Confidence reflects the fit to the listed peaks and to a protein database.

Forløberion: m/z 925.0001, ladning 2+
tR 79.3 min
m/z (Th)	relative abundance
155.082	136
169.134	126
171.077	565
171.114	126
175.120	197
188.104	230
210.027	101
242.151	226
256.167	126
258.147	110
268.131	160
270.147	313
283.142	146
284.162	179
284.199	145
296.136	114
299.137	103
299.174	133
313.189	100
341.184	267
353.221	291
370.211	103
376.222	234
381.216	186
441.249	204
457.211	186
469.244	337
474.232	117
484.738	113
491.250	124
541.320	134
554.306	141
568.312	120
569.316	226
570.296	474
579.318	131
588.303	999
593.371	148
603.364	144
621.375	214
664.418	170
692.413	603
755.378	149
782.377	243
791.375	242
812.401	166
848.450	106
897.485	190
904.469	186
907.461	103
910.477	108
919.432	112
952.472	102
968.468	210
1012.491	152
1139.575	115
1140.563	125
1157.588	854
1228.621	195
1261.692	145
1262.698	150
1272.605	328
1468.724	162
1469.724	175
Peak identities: 376.222 -> y3, 491.250 -> y4, 588.303 -> y5, 848.450 -> y7, 1157.588 -> y10, 1228.621 -> y11, 171.114 -> b2, 284.199 -> b3, 621.375 -> b6, 692.413 -> b7, 1261.692 -> b12, 258.147 -> y2-NH3, 570.296 -> y5-H2O, 1139.575 -> y10-H2O, 1140.563 -> y10-NH3, 603.364 -> b6-H2O, 664.418 -> a7, 296.136 -> int. SHA, 457.211 -> int. PPDF, 1262.698 -> b12 iso1
Putative IDs: {"VALLSHAPPDFLPN[Deamidated]TQK": 0.95}
Modified residues: deamidation on N14
Calculated mass: 1847.9781 Da
Explained intensity: 40%
Bonds covered: 8 of 16
Source protein: Collagen alpha-6(VI) chain (COL6A6, A6NMZ7)
Location: 2010-2026
Protein's organism: Homo sapiens

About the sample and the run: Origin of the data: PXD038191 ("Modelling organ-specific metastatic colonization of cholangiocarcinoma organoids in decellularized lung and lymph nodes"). The sample was taken from Homo sapiens. Decellularized human lung and lymph node extracellular matrix scaffolds were profiled by proteomics to define tissue-specific ECM composition. The scaffolds serve as a model of metastatic colonization by cholangiocarcinoma organoids. This deposit covers the decellularized tissue samples, label-free. Experimental condition: material: decellularized lung tissue. The proteins were cleaved with trypsin. Run on Orbitrap Fusion Lumos, fragmented with HCD.